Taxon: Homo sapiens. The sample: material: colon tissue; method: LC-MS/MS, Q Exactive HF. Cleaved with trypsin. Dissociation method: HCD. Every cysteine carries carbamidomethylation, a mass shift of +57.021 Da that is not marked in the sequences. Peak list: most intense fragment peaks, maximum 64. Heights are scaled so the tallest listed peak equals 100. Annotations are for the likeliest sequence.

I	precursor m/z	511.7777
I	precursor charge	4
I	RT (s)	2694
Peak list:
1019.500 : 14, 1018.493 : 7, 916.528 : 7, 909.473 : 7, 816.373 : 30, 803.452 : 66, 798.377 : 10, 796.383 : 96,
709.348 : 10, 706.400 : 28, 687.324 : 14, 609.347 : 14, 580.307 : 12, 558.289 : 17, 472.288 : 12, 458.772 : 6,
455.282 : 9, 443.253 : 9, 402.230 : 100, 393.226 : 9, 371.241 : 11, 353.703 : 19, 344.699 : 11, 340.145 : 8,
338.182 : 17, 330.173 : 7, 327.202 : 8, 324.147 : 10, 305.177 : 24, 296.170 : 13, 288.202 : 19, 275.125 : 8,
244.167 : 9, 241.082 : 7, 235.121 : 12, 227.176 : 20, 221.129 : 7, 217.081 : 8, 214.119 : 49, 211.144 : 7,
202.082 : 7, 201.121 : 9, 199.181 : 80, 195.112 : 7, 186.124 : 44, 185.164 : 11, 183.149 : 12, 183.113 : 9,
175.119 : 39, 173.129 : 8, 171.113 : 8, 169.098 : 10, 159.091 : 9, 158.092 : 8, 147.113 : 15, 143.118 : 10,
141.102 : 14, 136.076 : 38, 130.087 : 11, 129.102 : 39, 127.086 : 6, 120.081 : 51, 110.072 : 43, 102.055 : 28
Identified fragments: 102.055: immonium E; 110.072: immonium H; 158.092: y1-NH3; 175.119: y1; 183.149: int(IP-CO); 186.124: y3++; 195.112: int(PP); 202.082: int(SN); 211.144: int(IP); 214.119: int(VN); 235.121: int(PH); 296.170: y5-H2O++; 305.177: y5++; 327.202: int(NVI); 330.173: b3; 344.699: y6-H2O++; 353.703: y6++; 371.241: y3; 393.226: y7-H2O++; 402.230: y7++; 458.772: y8++; 472.288: y4; 558.289: b5; 609.347: y5; 687.324: b6; 706.400: y6; 803.452: y7; 816.373: b7; 916.528: y8
Plausible peptides:
#1 KSNLDEEVNVIPPHTPVR (confidence 99%)
Calculated mass: 2043.0749 Da
Protein's organism: Homo sapiens
Observed mass: 2043.082 Da
Residues whose order the peaks leave open: K1-N3, L4-D5, V8-V10, P16-V17